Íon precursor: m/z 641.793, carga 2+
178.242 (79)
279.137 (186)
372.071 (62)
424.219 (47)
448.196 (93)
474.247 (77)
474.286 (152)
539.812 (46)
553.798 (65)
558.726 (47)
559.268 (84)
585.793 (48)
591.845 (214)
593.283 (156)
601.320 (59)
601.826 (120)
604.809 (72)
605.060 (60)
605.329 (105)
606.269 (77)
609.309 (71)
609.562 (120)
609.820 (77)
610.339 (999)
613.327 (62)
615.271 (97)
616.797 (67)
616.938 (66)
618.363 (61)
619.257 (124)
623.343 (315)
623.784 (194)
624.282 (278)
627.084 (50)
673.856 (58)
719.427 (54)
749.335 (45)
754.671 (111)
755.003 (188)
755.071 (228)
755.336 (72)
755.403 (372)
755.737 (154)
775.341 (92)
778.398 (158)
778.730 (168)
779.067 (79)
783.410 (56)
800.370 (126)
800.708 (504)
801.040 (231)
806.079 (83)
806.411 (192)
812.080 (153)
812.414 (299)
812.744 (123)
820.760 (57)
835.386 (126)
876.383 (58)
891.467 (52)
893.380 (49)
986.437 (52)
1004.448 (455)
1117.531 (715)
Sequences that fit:
1. FYHPETTQLM(+15.99): 0.99
Modifications: oxidation on M10
Chemical formula: C58H83N13O18S
Calculated monoisotopic mass: 1281.5700 Da
Matched intensity: 20%
Bond coverage: 5 of 9
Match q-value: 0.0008
Source protein: RNA-binding protein FXR1 (FXR1, P51114)
Location: 160-169
Neutral mass: 1281.571 Da
Fragment matches:
  279.137 y2 +LM(+15.99)
  835.386 y7
  448.196 b3 +FYH
  775.341 b6 +PET
  876.383 b7 +T
  1004.448 b8 +Q
  1117.531 b9 +L
  559.268 b9^2
  986.437 b8-18

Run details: Organism: Homo sapiens. Experimental condition: material: CD34-enriched hematopoietic progenitor cells from mobilized blood; clinical group: benign (no hematological malignancy); extract: HLA class I peptides (W6/32 immunoaffinity); method: nano-LC-MS/MS, Orbitrap Fusion Lumos, CID, positive. Measurement was carried out with no protease digestion. The spectra were recorded with CID fragmentation.